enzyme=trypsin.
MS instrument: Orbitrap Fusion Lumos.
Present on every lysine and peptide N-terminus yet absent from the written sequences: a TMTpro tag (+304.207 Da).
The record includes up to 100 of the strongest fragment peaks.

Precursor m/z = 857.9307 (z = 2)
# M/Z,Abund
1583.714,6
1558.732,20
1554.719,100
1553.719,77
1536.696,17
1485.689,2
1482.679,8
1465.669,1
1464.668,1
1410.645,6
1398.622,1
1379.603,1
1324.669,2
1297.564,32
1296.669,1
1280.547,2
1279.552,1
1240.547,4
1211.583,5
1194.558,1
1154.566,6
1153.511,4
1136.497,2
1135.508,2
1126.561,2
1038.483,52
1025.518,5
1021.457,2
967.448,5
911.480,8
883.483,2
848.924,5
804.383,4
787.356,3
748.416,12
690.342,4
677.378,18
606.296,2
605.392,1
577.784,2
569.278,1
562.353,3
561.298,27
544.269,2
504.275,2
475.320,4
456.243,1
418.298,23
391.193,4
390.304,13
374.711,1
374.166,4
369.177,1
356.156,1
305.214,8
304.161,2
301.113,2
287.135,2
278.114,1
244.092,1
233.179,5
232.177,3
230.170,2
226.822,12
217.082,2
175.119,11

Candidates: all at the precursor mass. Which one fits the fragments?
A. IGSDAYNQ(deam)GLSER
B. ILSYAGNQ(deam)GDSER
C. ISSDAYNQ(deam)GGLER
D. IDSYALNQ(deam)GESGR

IGSDAYNQ(deam)GLSER, candidate A.

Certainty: 99%
Assignments: 175.119 (y1); 217.082 (internal-SE); 244.092 (internal-NQ(deam)); 278.114 (internal-YN); 287.135 (y2-NH3); 301.113 (internal-NQ(deam)G); 304.161 (y2); 305.214 (cleaved tag); 374.166 (y3-NH3); 390.304 (a1); 391.193 (y3); 418.298 (b1); 475.320 (b2); 504.275 (y4); 544.269 (y5-NH3); 561.298 (y5); 562.353 (b3); 677.378 (b4); 690.342 (y6); 748.416 (b5); 787.356 (y7-NH3); 804.383 (y7); 848.924 (precursor-H2O++); 883.483 (a6); 911.480 (b6); 967.448 (y8); 1021.457 (y9-NH3); 1025.518 (b7); 1038.483 (y9); 1135.508 (y10-H2O); 1153.511 (y10); 1154.566 (b8); 1194.558 (b9-NH3); 1211.583 (b9); 1240.547 (y11); 1279.552 (y12-H2O); 1280.547 (y12-NH3); 1296.669 (a10); 1297.564 (y12); 1324.669 (b10)